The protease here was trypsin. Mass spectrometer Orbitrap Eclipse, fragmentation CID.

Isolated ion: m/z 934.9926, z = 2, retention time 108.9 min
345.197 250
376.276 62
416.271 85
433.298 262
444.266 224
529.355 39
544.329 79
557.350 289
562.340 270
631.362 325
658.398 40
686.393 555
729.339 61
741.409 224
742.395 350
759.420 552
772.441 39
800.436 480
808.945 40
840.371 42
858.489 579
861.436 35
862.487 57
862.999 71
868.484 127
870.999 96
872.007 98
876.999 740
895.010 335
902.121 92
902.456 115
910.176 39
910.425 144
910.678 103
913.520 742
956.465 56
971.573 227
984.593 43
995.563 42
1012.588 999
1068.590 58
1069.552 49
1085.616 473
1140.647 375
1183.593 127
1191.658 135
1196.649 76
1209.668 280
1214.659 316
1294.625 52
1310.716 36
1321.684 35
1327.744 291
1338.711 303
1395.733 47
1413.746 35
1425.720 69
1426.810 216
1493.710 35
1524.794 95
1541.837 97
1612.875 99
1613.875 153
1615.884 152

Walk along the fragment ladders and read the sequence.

The uncharged mass of the precursor at m/z 934.9926 (2+) is 1867.971 Da.

For the y series, read from the C-terminus and start from water plus a proton (19.018):
y1 376.276: +357.258 = K(+229.16)
y2 433.298: +57.022 = G
y3 562.340: +129.042 = E
y4 729.339: +166.999 = S(+79.97)
y6 956.465: +227.126 = a mass that would fit A + R, or L/I + N, or Q + V
y7 1069.552: +113.087 = L/I
y8 1183.593: +114.041 = N
y10 1425.720: +242.127 = a mass that would fit E + L/I
y11 1524.794: +99.074 = V
Delta (MH+ - last y): 344.18 = D with the terminal +229.16

b series, read from the N-terminus, beginning at a proton (1.007):
b1 345.197: +344.190 = D with the terminal +229.16
b2 444.266: +99.069 = V
b3 557.350: +113.084 = L/I
b4 686.393: +129.043 = E
b5 800.436: +114.043 = N
b6 913.520: +113.084 = L/I
b7 1012.588: +99.068 = V
b8 1140.647: +128.059 = Q
b? 1493.710: +353.063 = residues not identified by this step
Remaining mass between the last b ion and MH+ - H2O: 357.26 = K(+229.16)

Spectrum assigned to [TMT6plex]-DVLENLVQS[Phospho]EGK[TMT6plex] (calc. 1867.970 Da). These steps cannot tell L from I.

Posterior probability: 0.99
Peak identities: b1+ = 345.20; y1+ = 376.28; a2+ = 416.27; y2+ = 433.30; b2+ = 444.27; a3+ = 529.36; y3-H2O+ = 544.33; b3+ = 557.35; y3+ = 562.34; y4-H3PO4+ = 631.36; a4+ = 658.40; b4+ = 686.39; y4+ = 729.34; y5-H3PO4+ = 759.42; a5+ = 772.44; b5+ = 800.44; y5-NH3+ = 840.37; y6-H3PO4+ = 858.49; b6+ = 913.52; y6+ = 956.47; y7-H3PO4+ = 971.57; a7+ = 984.59; b7-NH3+ = 995.56; b7+ = 1012.59; y7+ = 1069.55; y8-H3PO4+ = 1085.62; b8+ = 1140.65; y8+ = 1183.59; b9-H3PO4+ = 1209.67; y9-H3PO4+ = 1214.66; y9-H2O+ = 1294.63; y10-H3PO4+ = 1327.74; b10-H3PO4+ = 1338.71; b11-H3PO4+ = 1395.73; y10+ = 1425.72; y11-H3PO4+ = 1426.81; b11+ = 1493.71; y11+ = 1524.79